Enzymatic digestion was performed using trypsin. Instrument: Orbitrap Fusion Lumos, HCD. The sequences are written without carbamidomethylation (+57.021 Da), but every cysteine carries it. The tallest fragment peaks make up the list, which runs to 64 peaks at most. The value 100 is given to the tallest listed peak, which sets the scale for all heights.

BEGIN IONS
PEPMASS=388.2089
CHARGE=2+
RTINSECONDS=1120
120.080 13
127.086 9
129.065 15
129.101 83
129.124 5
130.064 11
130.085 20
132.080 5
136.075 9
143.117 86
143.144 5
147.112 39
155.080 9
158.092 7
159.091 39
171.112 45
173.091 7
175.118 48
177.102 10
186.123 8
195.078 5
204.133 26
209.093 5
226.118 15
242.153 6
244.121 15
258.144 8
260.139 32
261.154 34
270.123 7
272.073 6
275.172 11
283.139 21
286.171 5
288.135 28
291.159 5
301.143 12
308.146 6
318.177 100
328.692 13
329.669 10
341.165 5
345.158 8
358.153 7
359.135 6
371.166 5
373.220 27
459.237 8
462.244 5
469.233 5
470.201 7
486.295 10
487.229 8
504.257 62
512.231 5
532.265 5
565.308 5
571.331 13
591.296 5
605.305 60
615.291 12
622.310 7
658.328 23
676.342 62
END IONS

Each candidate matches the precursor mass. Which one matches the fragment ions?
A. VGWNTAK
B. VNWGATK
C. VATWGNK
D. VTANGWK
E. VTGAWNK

C, peptide VATWGNK.

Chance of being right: 99%
Peak labels:
| m/z | ion |
|---|---|
| 147.112 | y1 |
| 261.154 | y2 |
| 318.177 | y3 |
| 504.257 | y4 |
| 605.305 | y5 |
| 676.342 | y6 |
| 171.112 | b2 |
| 129.101 | y1-H2O |
| 130.085 | y1-NH3 |
| 487.229 | y4-NH3 |
| 244.121 | y4-NH3 2+ |
| 658.328 | y6-H2O |
| 329.669 | y6-H2O 2+ |
| 143.117 | a2 |
| 155.080 | internal AT-H2O |
| 173.091 | internal AT |
| 260.139 | internal TW-CO |
| 270.123 | internal TW-H2O |
| 288.135 | internal TW |
| 345.158 | internal TWG |
| 358.153 | internal WGN |
| 159.091 | immonium W |